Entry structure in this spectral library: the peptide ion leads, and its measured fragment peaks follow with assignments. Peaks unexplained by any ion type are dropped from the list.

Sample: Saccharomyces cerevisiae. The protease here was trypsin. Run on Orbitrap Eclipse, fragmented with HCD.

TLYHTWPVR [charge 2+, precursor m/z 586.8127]
175.118 24 "y1"
187.143 64 "a2"
215.138 37 "b2"
371.239 43 "y3"
389.211 27 "y6-H2O^2"
398.216 46 "y6^2"
470.742 27 "y7-H2O^2"
479.746 52 "y7^2"
557.320 35 "y4"
577.808 30 "precursor-H2O^2"
658.366 100 "y5"
795.422 58 "y6"
958.483 62 "y7"
Estimated probability: 0.99